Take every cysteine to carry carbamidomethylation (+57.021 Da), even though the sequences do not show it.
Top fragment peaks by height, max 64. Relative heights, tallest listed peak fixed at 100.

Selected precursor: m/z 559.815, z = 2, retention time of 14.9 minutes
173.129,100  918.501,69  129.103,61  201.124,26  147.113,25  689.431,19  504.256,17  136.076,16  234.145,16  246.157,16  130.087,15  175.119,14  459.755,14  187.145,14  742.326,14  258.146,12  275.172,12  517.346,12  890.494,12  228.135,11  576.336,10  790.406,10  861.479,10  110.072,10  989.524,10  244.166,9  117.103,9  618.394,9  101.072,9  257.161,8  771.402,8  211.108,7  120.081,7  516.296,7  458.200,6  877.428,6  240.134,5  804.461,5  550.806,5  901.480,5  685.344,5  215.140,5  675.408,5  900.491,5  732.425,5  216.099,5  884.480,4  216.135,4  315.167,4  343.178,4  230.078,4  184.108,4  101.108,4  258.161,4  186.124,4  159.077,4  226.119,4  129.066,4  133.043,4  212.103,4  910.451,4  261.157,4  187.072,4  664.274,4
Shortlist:
* SLGGDATTLRK - very strong, 99%
Calculated monoisotopic mass: 1117.6091 Da
Intensity explained: 61%
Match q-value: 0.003
Protein: EGF and laminin G domain-containing protein-like (LOC116295432, A0A6P8HRT5)
Location: 193-203
Measured neutral mass: 1117.615 Da
Termini: one end was not made by the enzyme
Order not fixed by the main ion series: T8-R10
Ions assigned:
* 101.108 = immonium K
* 129.103 = y1-H2O
* 130.087 = y1-NH3
* 147.113 = y1
* 159.077 = internal DA-CO
* 173.129 = a2
* 187.072 = internal DA
* 187.145 = internal TL-CO
* 201.124 = b2
* 215.140 = internal TL
* 228.135 = internal LGG
* 230.078 = internal GGD
* 240.134 = b3-H2O
* 258.146 = b3
* 315.167 = b4
* 459.755 = y9^2
* 516.296 = y10^2
* 517.346 = y4
* 550.806 = p-H2O^2
* 618.394 = y5
* 689.431 = y6
* 804.461 = y7
* 861.479 = y8
* 900.491 = y9-H2O
* 901.480 = y9-NH3
* 918.501 = y9

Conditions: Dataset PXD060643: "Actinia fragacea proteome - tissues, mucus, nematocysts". Material from Actinia fragacea was analysed. Proteins were digested with trypsin. The instrument in this experiment was Q Exactive HF; ions were fragmented by HCD.